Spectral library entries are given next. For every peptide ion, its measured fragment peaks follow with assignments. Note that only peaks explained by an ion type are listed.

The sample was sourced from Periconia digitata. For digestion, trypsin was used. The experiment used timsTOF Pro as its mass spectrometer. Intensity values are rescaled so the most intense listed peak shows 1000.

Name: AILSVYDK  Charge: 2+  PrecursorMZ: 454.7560
425.198:19 <y3> / 524.264:55 <y4> / 593.294:33 <y5-H2O> / 611.308:367 <y5> / 706.387:37 <y6-H2O> / 724.383:1000 <y6>
Assignment confidence: good

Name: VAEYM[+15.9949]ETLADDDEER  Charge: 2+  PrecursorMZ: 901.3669
463.214:12 <b4> / 610.251:29 <b5> / 739.292:14 <b6> / 778.281:68 <y6> / 840.340:31 <b7> / 849.318:92 <y7> /
851.838:20 <y14^2> / 953.427:31 <b8> / 962.392:44 <y8> / 1024.455:24 <b9> / 1063.455:42 <y9> / 1139.496:11 <b10> /
1192.497:27 <y10> / 1502.599:34 <y12> / 1631.622:39 <y13> / 1801.731:1000 <precursor>
Assignment confidence: firm

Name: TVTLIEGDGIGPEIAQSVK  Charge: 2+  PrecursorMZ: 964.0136
302.168:55 <b3> / 397.242:53 <b4-H2O> / 415.249:155 <b4> / 461.272:41 <y4> / 528.330:123 <b5> / 532.303:40 <y5> /
639.366:55 <b6-H2O> / 645.391:55 <y6> / 657.375:79 <b6> / 714.396:86 <b7> / 756.892:31 <y15^2> / 829.413:140 <b8> /
871.480:261 <y8> / 886.446:198 <b9> / 928.505:643 <y9> / 981.522:47 <b10-H2O> / 999.532:429 <b10> / 1041.577:36 <y10> /
1056.543:107 <b11> / 1098.613:44 <y11> / 1213.634:107 <y12> / 1270.657:255 <y13> / 1399.699:216 <y14> / 1466.752:40 <b15> /
1512.797:58 <y15> / 1726.920:165 <y17> / 1927.033:1000 <precursor>
Assignment confidence: firm

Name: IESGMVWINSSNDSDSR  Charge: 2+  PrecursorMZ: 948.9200
330.162:12 <b3> / 464.203:19 <y4> / 617.291:82 <b6> / 785.356:12 <b7-H2O> / 803.370:37 <b7> / 867.335:34 <y8> /
888.458:11 <a8> / 916.462:49 <b8> / 964.358:18 <y9-NH3> / 981.382:110 <y9> / 1030.492:16 <b9> / 1094.467:67 <y10> /
1186.545:11 <b11-H2O> / 1280.543:76 <y11> / 1379.606:24 <y12> / 1654.702:75 <y15> / 1896.827:1000 <precursor>
Assignment confidence: firm

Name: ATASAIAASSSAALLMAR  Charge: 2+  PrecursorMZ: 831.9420
313.146:64 <b4-H2O> / 377.193:121 <y3> / 384.187:241 <b5-H2O> / 402.195:131 <b5> / 490.273:96 <y4> / 497.267:325 <b6-H2O> /
515.278:311 <b6> / 568.307:136 <b7-H2O> / 586.315:214 <b7> / 603.362:103 <y5> / 639.341:203 <b8-H2O> / 657.345:187 <b8> /
658.358:36 <y14-NH3^2> / 674.395:273 <y6> / 726.378:82 <b9-H2O> / 744.387:127 <b9> / 745.430:219 <y7> / 745.892:36 <y16^2> /
919.497:413 <y9> / 971.474:103 <b12-H2O> / 1006.526:699 <y10> / 1059.554:41 <y11-H2O> / 1060.532:123 <b13> / 1077.563:1000 <y11> /
1148.610:903 <y12> / 1286.692:42 <b15>
Assignment confidence: firm

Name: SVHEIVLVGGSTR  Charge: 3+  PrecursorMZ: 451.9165
306.150:15 <b3-H2O> / 324.160:42 <b3> / 363.192:23 <y3> / 403.189:29 <y4-NH3> / 420.215:132 <y4> / 459.227:18 <y5-H2O> /
460.216:55 <y5-NH3> / 477.236:1000 <y5> / 548.276:28 <b5-H2O> / 558.287:18 <y6-H2O> / 566.287:477 <b5> / 576.304:502 <y6> /
637.359:69 <a6> / 647.349:37 <b6-H2O> / 665.356:824 <b6> / 689.389:136 <y7> / 750.440:81 <a7> / 778.442:289 <b7>
Assignment confidence: firm